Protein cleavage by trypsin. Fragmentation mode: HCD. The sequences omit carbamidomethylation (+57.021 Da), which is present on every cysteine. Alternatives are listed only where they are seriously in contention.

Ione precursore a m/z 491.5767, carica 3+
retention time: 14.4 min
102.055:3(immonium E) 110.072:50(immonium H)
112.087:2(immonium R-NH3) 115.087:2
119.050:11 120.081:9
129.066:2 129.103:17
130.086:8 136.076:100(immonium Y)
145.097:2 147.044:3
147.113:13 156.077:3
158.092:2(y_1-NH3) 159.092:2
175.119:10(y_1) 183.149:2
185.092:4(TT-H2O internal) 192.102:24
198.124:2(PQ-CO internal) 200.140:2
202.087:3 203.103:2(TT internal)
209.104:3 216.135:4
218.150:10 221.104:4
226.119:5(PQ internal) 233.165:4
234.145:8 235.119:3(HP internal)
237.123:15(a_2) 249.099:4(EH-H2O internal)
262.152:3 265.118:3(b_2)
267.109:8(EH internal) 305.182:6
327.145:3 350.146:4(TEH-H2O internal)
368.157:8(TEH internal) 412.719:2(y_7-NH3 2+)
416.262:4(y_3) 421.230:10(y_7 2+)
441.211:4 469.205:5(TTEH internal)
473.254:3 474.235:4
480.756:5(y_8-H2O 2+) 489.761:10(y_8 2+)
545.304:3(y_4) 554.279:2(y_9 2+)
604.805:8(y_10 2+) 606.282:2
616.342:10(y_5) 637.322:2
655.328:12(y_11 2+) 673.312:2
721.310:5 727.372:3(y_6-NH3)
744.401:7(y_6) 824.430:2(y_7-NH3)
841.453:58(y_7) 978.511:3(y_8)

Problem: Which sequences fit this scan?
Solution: YTTEHPQAEQIR
Conf.: near certain

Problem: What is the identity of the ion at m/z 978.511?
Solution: The ion observed at m/z 978.511 is y_8. It represents the last 8 residues (HPQAEQIR), charge 1+.